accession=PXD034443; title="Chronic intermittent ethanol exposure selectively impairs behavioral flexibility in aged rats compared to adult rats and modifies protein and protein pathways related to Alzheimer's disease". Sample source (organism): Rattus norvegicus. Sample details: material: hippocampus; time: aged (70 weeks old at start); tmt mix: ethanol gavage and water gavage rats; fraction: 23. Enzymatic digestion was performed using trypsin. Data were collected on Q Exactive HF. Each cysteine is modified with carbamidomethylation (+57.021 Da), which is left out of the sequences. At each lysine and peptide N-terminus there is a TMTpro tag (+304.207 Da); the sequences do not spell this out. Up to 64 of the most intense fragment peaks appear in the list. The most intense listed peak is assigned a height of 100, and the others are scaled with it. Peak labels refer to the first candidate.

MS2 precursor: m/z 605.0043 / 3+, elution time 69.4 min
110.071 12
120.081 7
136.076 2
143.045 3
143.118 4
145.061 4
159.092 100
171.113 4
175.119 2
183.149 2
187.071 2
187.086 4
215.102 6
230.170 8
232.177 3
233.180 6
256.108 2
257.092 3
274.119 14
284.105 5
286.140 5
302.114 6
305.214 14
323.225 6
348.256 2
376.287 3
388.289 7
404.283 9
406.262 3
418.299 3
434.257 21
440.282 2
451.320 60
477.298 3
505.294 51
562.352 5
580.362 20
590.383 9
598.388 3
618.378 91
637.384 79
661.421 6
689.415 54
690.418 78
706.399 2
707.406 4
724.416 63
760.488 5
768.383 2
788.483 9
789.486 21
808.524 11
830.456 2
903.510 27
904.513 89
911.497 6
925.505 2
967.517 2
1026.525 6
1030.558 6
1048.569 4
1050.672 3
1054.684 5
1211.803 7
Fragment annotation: 451.32 (y1), 580.36 (y2), 637.38 (y3), 724.42 (y4), 434.26 (b1), 505.29 (b2), 618.38 (b3), 689.42 (b4), 788.48 (b5), 903.51 (b6), 562.35 (y2-H2O), 706.40 (y4-H2O), 406.26 (a1), 477.30 (a2), 590.38 (a3), 661.42 (a4), 760.49 (a5), 143.12 (AV-CO internal), 145.06 (SG internal), 171.11 (AV internal), 187.07 (GE internal), 215.10 (VD internal), 256.11 (WS-H2O internal), 274.12 (WS internal), 286.14 (AVD internal), 302.11 (DW internal), 159.09 (imm(W)), 305.21 (whole tag)
Ranking:
  EALAVDWSGEK 99%
Elemental formula: C69[13C]14H131N15[15N]4O25 | Calculated monoisotopic mass: 1811.9915 Da | Precursor neutral mass: 1811.991 Da